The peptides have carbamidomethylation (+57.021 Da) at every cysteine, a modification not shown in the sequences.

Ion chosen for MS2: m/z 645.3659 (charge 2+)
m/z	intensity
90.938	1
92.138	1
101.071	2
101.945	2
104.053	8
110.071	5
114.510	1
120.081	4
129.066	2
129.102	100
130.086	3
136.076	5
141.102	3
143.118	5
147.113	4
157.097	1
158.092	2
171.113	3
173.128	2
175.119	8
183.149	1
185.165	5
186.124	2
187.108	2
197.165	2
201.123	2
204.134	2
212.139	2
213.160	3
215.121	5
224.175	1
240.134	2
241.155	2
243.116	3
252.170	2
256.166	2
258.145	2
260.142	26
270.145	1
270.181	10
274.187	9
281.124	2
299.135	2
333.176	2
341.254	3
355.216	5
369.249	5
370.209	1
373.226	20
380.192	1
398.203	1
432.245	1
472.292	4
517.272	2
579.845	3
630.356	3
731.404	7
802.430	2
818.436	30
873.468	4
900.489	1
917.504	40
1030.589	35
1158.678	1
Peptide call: MKIVSTINEVR [near certain, 99%]
Theoretical neutral mass: 1288.7173 Da; Precursor mass error: -0.0 ppm; Protein: Pantothenate synthetase (panC, C7GCJ0)
Explained peaks:
- 104.05: M immonium
- 158.09: y1-17
- 175.12: y1
- 185.17: IV-28 internal
- 187.11: VS internal
- 213.16: IV internal
- 243.12: b2-17
- 260.14: b2
- 274.19: y2
- 341.25: KIV internal
- 355.22: b3-18
- 373.23: b3
- 472.29: b4
- 517.27: y4
- 579.85: y10^2
- 630.36: y5
- 731.40: y6
- 818.44: y7
- 917.50: y8
- 1030.59: y9
- 1158.68: y10

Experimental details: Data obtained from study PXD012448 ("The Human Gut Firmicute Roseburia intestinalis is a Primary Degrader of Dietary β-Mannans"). The origin of the sample is Roseburia intestinalis L1-82. The sample: strain: L1-82; genome: PRJNA30005; medium: YCFA with 0.5% glucose; time: mid-exponential phase. Protease for the digest: trypsin. How were the spectra acquired? On Q Exactive, using HCD.